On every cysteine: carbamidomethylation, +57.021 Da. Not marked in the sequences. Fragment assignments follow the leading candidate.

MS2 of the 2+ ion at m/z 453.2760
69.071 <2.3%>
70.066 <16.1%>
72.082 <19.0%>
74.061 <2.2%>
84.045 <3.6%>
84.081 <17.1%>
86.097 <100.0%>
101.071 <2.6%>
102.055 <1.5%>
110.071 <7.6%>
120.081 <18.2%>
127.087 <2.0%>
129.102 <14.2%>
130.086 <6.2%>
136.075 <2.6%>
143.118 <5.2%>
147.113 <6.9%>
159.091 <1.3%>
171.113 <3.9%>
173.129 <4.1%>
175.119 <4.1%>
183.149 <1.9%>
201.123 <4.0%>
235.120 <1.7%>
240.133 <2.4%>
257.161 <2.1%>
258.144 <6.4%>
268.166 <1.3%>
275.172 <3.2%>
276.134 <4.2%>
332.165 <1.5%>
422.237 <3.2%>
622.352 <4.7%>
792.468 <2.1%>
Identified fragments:
m/z 86.097: immonium L/I
m/z 120.081: immonium F
m/z 84.081: immonium K-17
m/z 129.102: y1-18
m/z 147.113: y1
m/z 258.144: y2-17
m/z 130.086: y1-17
m/z 143.118: a2
m/z 622.352: y5
m/z 276.134: internal FQ
m/z 173.129: internal IS-28
m/z 201.123: internal IS
m/z 171.113: b2
m/z 84.045: immonium Q-17
m/z 275.172: y2
m/z 422.237: y3
m/z 101.071: immonium Q
m/z 257.161: y2-18
m/z 792.468: y7
m/z 268.166: y4^2+
Candidate: LGISLFQK
Probability: 99%
Modifications: none
Molecular formula: C43H72N10O11
Precursor mass error: -0.8 ppm
Intensity explained: 76%
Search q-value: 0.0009
Stretches of unproven order: none

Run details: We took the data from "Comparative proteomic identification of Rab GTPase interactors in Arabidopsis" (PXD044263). The sample analysed here came from Arabidopsis thaliana. The digesting enzyme was trypsin. What were the spectra measured on? Q Exactive.